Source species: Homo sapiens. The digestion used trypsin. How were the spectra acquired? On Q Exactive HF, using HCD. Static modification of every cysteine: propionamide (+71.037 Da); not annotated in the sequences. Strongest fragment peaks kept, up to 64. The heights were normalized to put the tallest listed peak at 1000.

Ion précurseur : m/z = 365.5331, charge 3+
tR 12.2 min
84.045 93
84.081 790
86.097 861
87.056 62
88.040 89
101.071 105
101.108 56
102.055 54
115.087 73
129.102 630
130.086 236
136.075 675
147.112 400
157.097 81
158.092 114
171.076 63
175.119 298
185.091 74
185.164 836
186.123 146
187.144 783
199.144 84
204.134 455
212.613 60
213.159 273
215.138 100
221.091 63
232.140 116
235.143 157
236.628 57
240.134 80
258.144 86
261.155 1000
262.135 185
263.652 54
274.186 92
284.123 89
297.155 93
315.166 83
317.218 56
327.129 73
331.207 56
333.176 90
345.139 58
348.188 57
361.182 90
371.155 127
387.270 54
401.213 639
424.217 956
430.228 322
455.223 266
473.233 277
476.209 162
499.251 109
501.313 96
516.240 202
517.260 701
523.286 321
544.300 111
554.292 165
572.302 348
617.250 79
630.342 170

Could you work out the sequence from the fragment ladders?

Neutral mass 1093.577 Da (precursor m/z 365.5331, 3+).

Series: y; read from: C-terminus; start: water plus a proton (19.018):
y1 147.112: +128.094 = K
y2 204.134: +57.022 = G
y3 261.155: +57.021 = G
y4 424.217: +163.062 = Y
y5 523.286: +99.069 = V
From the last y ion to the intact peptide (MH+): 571.30 = a stretch of undetermined residues

b series, N-terminal residue first, counted from a proton (1.007):
b2 258.144: +257.137 = a gap (could be E + K, or R + T, in either order)
b3 315.166: +57.022 = G
b5 473.233: +158.067 = a gap (could be A + S, or G + T, in either order)
b6 572.302: +99.069 = V

Result: (257.137 Da)G(158.067 Da)VVYGGK, incomplete where a mass is shown.

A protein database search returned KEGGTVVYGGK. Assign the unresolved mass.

257.137 Da is KE, whose residues add up to 257.138.
158.067 Da is GT, whose residues add up to 158.069.
Its calculated mass is 1093.577 Da, and the precursor gives 1093.577.

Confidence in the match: 99%
Marked peaks: 261.16 y3; 424.22 y4; 84.08 imm. K-NH3; 136.08 imm. Y; 129.10 y1-H2O; 204.13 y2; 147.11 y1; 572.30 b6; 523.29 y5; 473.23 b5; 455.22 b5-H2O; 130.09 y1-NH3; 554.29 b6-H2O; 186.12 y2-H2O; 84.05 imm. E-H2O; 297.16 b3-H2O; 258.14 b2; 315.17 b3; 240.13 b2-H2O; 212.61 y4++; 345.14 internal EGGT; 101.11 a1; 102.06 imm. E
Probable co-eluting peptide: VLSPADK [z=2] - 213.16 b2; 333.18 y3; 430.23 y4; 517.26 y5; 630.34 y6